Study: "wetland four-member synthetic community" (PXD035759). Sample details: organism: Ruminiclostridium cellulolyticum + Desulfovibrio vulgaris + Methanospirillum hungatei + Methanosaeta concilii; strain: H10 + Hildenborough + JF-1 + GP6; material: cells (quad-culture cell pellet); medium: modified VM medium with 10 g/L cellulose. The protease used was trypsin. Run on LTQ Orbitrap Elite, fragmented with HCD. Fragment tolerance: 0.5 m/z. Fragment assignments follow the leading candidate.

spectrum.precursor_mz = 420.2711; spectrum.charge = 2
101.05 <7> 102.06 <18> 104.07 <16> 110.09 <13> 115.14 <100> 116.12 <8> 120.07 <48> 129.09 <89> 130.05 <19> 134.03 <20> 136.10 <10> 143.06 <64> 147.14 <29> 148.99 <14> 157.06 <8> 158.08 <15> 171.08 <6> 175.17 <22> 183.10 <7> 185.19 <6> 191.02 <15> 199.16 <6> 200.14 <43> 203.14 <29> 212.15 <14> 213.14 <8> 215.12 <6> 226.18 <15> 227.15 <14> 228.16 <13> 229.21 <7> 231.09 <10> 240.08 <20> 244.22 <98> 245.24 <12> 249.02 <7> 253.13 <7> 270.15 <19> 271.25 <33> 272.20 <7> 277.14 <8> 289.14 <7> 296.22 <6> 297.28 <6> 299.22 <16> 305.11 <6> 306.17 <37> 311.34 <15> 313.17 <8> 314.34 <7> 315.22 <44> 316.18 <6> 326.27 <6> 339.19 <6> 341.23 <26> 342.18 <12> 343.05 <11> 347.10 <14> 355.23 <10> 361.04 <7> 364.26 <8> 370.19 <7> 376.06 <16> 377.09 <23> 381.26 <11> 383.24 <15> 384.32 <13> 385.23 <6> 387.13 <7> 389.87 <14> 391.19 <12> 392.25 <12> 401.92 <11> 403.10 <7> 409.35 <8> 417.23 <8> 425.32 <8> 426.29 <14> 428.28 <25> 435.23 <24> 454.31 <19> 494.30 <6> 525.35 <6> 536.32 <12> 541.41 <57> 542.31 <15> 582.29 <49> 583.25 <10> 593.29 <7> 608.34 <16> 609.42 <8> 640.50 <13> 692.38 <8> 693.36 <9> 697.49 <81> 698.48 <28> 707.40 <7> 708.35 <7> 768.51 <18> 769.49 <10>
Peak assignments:
y1	147.14
y2	244.22
y3	315.22
y4	428.28
y5	541.41
y5++	271.25
y6	640.50
y7	697.49
y8	768.51
b2	143.06
b3	200.14
b4	299.22
b6	525.35
b8	693.36
y1-H2O	129.09
y2-H2O	226.18
a2	115.14
y5 isotope	542.31
y7 isotope	698.48
y8 isotope	769.49
Call: AAGVLLAPK - 0.99
Elemental formula: C39H70N10O10 | Theoretical neutral mass: 838.5276 Da | Intensity explained: 44% | Protein: General stress protein (Ccel_1336, B8I192) | Residues: 36-44 | Measured neutral mass: 838.528 Da | Order not fixed by the main ion series: none